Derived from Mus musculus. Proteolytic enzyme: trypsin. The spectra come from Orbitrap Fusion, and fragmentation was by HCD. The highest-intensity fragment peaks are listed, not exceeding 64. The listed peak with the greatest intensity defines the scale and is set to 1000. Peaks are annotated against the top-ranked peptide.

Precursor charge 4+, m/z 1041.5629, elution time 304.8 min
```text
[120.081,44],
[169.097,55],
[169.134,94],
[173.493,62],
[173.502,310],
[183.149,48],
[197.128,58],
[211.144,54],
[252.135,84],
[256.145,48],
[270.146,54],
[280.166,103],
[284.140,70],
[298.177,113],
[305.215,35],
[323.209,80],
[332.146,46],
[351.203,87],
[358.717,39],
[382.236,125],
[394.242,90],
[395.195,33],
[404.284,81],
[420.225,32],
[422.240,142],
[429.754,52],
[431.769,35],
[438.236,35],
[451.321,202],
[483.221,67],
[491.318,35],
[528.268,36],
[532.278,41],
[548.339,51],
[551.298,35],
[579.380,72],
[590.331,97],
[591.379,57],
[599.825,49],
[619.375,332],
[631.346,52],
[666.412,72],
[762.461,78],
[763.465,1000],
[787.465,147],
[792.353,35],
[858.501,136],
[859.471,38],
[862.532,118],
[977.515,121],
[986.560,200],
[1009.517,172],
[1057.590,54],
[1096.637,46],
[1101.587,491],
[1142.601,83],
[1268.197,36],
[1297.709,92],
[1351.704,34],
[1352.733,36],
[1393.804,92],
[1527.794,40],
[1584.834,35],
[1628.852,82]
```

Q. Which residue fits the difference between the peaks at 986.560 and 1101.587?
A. The observed gap, 115.027, agrees with the residue mass of aspartate (D), 115.027.

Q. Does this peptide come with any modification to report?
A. Affirmative: a TMTpro tag on the N-terminus and a TMTpro tag on K36.

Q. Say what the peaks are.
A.
ion	m/z
y1 +K(tmtpro)	451.321
y2 +Q	579.380
y3 +S	666.412
y4 +P	763.465
y4^2	382.236
y5 +V	862.532
y5^2	431.769
y7 +SF	1096.637
y10 +PLS	1393.804
y17^2	1057.590
y22^2	1268.197
b1 +(tmtpro)-V	404.284
b2 +S	491.318
b3 +G	548.339
b4 +A	619.375
b6 +PA	787.465
b7 +A	858.501
b8 +Q	986.560
b9 +D	1101.587
b11 +PV	1297.709
b13 +TE	1527.794
b14 +T	1628.852
a4	591.379
int(AP)	169.097
int(PV-CO)	169.134
int(PL-CO)	183.149
int(PV)	197.128
int(PL)	211.144
int(PGP)	252.135
int(PW-CO)	256.145
int(PAT)	270.146
int(PVT-H2O)	280.166
int(PW)	284.140
int(PVT)	298.177
int(TET)	332.146
int(PGPV)	351.203
int(PGPVA)	422.240
int(PAPAT)	438.236
int(PAAQD)	483.221
int(PVTET)	528.268
int(PLSSF)	532.278
int(PLSSFV)	631.346
imm(F)	120.081
whole tag	305.215

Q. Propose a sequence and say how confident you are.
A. (tmtpro)-VSGAPAAQDPVTETPGPVAPAPATPWPLSSFVPSQK(tmtpro)
Confidence in the match: high
Alternative assignments: none

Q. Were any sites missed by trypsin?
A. None were missed.

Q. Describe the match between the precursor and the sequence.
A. Taking 1041.5632 as the calculated m/z, the error equals -0.3 ppm.